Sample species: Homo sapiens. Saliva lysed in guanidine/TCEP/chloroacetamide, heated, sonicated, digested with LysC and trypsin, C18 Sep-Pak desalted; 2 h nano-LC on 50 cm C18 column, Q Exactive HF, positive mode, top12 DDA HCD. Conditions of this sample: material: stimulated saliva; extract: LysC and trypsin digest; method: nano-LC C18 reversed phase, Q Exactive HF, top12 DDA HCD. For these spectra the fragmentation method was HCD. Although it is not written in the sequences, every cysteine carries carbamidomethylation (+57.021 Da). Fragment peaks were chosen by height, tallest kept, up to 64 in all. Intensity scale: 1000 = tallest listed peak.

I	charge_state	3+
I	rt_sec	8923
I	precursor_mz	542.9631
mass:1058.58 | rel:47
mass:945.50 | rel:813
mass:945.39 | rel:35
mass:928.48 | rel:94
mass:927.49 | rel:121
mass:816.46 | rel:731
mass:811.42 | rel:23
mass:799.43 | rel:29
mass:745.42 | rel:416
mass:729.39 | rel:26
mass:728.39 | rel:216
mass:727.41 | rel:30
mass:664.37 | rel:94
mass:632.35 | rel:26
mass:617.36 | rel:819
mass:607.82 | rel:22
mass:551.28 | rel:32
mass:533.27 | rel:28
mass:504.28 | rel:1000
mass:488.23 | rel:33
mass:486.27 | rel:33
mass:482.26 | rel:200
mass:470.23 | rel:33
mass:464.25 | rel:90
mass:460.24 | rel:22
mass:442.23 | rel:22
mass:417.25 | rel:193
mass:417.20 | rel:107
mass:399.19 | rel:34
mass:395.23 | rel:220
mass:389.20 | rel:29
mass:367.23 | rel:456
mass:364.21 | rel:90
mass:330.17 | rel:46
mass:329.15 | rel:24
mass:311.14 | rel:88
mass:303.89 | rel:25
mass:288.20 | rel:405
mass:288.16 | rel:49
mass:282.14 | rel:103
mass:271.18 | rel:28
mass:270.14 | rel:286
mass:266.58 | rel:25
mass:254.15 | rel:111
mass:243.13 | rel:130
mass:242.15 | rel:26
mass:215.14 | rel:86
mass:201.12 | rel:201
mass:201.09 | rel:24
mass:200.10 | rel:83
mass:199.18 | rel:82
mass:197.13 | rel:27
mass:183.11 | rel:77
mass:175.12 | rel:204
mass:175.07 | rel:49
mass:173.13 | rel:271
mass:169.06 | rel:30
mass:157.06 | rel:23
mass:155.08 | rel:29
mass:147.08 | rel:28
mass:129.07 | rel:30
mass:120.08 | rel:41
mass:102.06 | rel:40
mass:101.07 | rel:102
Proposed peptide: (-17.03)-QGLISSIEAQLSELR, probability 99%
Modified residues: cyclisation to pyroglutamate on the N-terminus
Elemental formula: C70H119N19O25
Theoretical neutral mass: 1625.8625 Da
Mass error: +3.1 ppm
Matched intensity: 94%
Cleavages seen: 13 of 14
Protein match: Keratin, type I cytoskeletal 13 (KRT13, P13646)
Residues: 364-378
Taxon: Homo sapiens
Order taken from the database: Q1-G2
Peak annotations: imm. Q (101.07) | imm. E (102.06) | internal SS-CO (147.08) | internal SS-H2O (157.06) | b2 (169.06) | internal IS-CO (173.13) | internal SS (175.07) | y1 (175.12) | internal IS-H2O (183.11) | internal AQ (200.10) | internal EA (201.09) | internal IS (201.12) | internal IE-CO (215.14) | internal QL (242.15) | internal IE (243.13) | a3 (254.15) | internal ISS-H2O (270.14) | y2-NH3 (271.18) | b3 (282.14) | internal ISS (288.16) | y2 (288.20) | internal EAQ-H2O (311.14) | internal EAQ (329.15) | internal SIE (330.17) | y6-H2O^2 (364.21) | a4 (367.23) | b4 (395.23) | internal SSIE (417.20) | y3 (417.25) | internal IEAQ (442.23) | b5-H2O (464.25) | b5 (482.26) | y4-H2O (486.27) | y4 (504.28) | b6-H2O (551.28) | y11-H2O^2 (607.82) | y5 (617.36) | b7-H2O (664.37) | y6-H2O (727.41) | y6-NH3 (728.39) | y6 (745.42) | y7-NH3 (799.43) | b8 (811.42) | y7 (816.46) | y8-H2O (927.49) | y8-NH3 (928.48) | y8 (945.50) | y9 (1058.58)